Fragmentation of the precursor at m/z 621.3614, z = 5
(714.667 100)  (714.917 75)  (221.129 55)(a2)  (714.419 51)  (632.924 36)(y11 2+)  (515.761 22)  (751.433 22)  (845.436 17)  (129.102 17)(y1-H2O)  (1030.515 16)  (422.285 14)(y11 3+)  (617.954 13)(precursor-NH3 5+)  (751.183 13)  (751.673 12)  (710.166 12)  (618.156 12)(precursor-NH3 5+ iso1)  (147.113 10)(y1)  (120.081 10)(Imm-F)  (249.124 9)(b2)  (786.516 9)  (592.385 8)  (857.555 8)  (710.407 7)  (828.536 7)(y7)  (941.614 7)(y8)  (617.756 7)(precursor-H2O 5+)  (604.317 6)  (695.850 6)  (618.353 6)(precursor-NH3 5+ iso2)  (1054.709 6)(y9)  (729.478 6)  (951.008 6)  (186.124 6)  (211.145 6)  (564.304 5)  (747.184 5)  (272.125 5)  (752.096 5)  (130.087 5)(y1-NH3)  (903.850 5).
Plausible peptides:
- TFTVRPSPGPHSMDKSLPLLLVVRDVLK [low]
Observed mass: 3101.771 Da

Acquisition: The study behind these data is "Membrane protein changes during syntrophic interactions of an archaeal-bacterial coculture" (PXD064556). Organisms in this study: Nitratidesulfovibrio vulgaris str. Hildenborough and Methanococcus maripaludis S2. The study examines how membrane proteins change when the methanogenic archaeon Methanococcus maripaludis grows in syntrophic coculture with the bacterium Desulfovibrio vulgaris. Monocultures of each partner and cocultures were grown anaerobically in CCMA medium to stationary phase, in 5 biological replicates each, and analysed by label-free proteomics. Stationary-phase cells pelleted, washed, sonicated in Tris; 100 µg protein reduced, alkylated and trypsin-digested by protein aggregation capture; peptides analysed by EASY nanoLC1000 with Orbitrap Exploris 480 MS/MS, label-free. Sample details: treatment: monoculture; material: whole cells; medium: CCMA medium, anaerobic, 37 °C; time: stationary phase. The sample was digested using trypsin. The fragmentation method was HCD, and the measurements were made on Orbitrap Exploris 480.